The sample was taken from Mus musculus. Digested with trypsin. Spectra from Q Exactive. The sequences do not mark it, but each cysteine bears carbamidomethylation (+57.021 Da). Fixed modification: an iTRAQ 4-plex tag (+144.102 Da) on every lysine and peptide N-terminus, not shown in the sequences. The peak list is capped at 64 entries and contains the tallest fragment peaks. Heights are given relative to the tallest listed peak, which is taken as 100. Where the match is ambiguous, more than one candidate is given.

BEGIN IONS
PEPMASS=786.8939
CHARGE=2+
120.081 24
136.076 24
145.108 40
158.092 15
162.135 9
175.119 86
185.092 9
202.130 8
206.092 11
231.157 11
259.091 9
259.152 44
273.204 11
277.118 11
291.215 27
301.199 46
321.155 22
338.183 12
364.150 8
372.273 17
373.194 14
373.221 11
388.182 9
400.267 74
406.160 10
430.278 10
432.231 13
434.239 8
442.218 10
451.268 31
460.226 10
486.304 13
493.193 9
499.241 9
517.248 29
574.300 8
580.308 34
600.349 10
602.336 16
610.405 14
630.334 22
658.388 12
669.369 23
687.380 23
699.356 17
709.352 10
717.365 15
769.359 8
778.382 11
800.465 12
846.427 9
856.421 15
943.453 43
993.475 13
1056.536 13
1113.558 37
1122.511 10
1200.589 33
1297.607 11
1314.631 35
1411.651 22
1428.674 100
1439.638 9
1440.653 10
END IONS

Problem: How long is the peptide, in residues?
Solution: 12 residues long.

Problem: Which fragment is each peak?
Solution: 120.081 (immonium F) | 136.076 (immonium Y) | 145.108 (whole tag) | 158.092 (y1-NH3) | 175.119 (y1) | 231.157 (a1) | 259.091 (internal EE) | 259.152 (b1) | 277.118 (internal FE) | 321.155 (y2-NH3) | 338.183 (y2) | 364.150 (internal SFE) | 373.194 (b2) | 406.160 (internal FEE) | 432.231 (a3) | 434.239 (y3-NH3) | 442.218 (b3-H2O) | 451.268 (y3) | 460.226 (b3) | 493.193 (internal SFEE) | 499.241 (b4-H2O) | 517.248 (b4) | 580.308 (y4) | 602.336 (a5) | 630.334 (b5) | 699.356 (b6-H2O) | 709.352 (y5) | 717.365 (b6) | 778.382 (precursor-NH3++) | 846.427 (b7-H2O) | 856.421 (y6) | 943.453 (y7) | 993.475 (b8) | 1056.536 (y8) | 1113.558 (y9) | 1122.511 (b9) | 1200.589 (y10) | 1297.607 (y11-NH3) | 1314.631 (y11)

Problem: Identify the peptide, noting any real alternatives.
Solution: NNSGLSFEELYR [99%]

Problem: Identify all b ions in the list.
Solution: b1, b2, b3, b4, b5, b6, b8 and b9.